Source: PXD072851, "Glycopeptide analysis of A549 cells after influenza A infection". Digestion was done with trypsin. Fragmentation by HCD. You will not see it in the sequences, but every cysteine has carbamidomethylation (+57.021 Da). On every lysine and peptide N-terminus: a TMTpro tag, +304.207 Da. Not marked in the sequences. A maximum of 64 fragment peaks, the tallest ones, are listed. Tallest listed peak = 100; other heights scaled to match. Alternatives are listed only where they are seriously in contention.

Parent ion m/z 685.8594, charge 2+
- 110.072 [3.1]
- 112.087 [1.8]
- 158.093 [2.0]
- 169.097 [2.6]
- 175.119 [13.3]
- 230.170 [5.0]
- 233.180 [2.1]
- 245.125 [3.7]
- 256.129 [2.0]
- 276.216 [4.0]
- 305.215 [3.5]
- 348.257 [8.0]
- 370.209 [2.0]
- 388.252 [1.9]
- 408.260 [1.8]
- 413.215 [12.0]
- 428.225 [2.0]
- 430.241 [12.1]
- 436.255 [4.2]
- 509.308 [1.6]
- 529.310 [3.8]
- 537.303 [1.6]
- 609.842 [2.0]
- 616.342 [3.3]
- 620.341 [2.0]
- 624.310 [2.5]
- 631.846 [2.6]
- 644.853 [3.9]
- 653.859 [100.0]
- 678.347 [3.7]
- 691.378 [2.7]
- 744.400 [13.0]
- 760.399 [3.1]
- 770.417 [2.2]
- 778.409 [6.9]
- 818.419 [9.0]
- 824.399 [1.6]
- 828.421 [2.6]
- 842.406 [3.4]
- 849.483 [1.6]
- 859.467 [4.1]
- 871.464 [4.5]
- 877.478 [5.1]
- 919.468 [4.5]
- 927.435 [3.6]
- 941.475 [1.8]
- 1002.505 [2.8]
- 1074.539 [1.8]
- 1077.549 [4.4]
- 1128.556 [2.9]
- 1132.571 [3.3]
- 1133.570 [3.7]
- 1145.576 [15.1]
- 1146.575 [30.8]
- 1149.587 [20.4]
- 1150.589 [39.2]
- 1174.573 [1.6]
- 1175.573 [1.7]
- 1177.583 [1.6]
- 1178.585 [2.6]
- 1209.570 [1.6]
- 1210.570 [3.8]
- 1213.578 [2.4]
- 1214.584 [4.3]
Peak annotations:
- 175.119: y1 +R
- 430.241: y4 +PAS
- 529.310: y5 +V
- 616.342: y6 +S
- 818.419: y8 +MA
- 919.468: y9 +T
- 842.406: b5
- 941.475: b6 +V
- 158.093: y1-NH3
- 245.125: y2-NH3
- 413.215: y4-NH3
- 620.341: b3-CH4SO
- 691.378: b4-CH4SO
- 778.409: b5-CH4SO
- 824.399: b5-H2O
- 877.478: b6-CH4SO
- 1178.585: b9-H2O
- 653.859: parent-CH4SO++
- 112.087: immonium R-NH3
- 305.215: whole tag
Sequence: M[+15.9949]TMASVPASR, about even, 50%; else MTM[+15.9949]ASVPASR, about even, 45%
Taxon: Influenza A; Observed mass: 1369.704 Da